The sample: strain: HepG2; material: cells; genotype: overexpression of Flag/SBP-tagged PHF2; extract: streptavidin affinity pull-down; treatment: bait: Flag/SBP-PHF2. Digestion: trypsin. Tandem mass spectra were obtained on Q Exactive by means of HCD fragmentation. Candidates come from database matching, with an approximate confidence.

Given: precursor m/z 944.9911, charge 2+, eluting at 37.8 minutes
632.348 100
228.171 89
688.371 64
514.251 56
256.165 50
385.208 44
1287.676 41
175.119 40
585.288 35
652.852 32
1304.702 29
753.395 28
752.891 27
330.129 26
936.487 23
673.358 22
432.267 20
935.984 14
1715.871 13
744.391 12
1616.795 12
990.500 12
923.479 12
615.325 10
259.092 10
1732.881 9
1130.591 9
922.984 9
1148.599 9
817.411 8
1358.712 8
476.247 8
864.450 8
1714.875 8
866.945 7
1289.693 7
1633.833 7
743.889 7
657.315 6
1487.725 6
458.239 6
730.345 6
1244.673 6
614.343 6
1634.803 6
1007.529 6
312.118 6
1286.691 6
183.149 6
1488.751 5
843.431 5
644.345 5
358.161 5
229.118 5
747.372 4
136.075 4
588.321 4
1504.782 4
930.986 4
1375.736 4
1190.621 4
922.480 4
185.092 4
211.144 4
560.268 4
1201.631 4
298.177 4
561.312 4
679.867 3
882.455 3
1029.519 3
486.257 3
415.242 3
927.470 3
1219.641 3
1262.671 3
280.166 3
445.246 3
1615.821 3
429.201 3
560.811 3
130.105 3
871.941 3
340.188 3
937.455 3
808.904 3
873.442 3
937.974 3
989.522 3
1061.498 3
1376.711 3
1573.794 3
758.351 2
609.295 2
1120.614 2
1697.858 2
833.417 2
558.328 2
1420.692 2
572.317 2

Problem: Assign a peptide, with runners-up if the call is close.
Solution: [Carbamidomethyl]-VVEEAPSIFLDAETRR, probability 0.90

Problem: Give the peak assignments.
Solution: [(175.119, "y1"), (432.267, "y3"), (561.312, "y4"), (632.348, "y5"), (747.372, "y6"), (1007.529, "y8"), (1120.614, "y9"), (560.811, "y9++"), (1304.702, "y11"), (652.852, "y11++"), (1375.736, "y12"), (688.371, "y12++"), (1504.782, "y13"), (752.891, "y13++"), (1633.833, "y14"), (817.411, "y14++"), (1732.881, "y15"), (866.945, "y15++"), (256.165, "b2"), (385.208, "b3"), (514.251, "b4"), (585.288, "b5"), (882.455, "b8"), (1029.519, "b9"), (1714.875, "b15"), (415.242, "y3-NH3"), (614.343, "y5-H2O"), (615.325, "y5-NH3"), (730.345, "y6-NH3"), (843.431, "y7-NH3"), (989.522, "y8-H2O"), (990.500, "y8-NH3"), (1190.621, "y10-NH3"), (1286.691, "y11-H2O"), (1287.676, "y11-NH3"), (644.345, "y11-NH3++"), (1358.712, "y12-NH3"), (743.889, "y13-H2O++"), (1615.821, "y14-H2O"), (1616.795, "y14-NH3"), (808.904, "y14-NH3++"), (1715.871, "y15-NH3"), (864.450, "b8-H2O"), (228.171, "a2"), (486.257, "a4"), (935.984, "precursor-H2O++"), (936.487, "precursor-NH3++"), (185.092, "internal PS"), (229.118, "internal VE"), (259.092, "internal EE"), (280.166, "internal PSI-H2O"), (298.177, "internal PSI"), (312.118, "internal EEA-H2O"), (330.129, "internal EEA"), (358.161, "internal VEE"), (429.201, "internal VEEA"), (445.246, "internal PSIF"), (458.239, "internal AETR"), (558.328, "internal PSIFL"), (673.358, "internal PSIFLD"), (753.395, "y13++ isotope")]

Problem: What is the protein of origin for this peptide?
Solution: Propionyl-CoA carboxylase alpha chain, mitochondrial (PCCA, P05165), residues 299 to 314.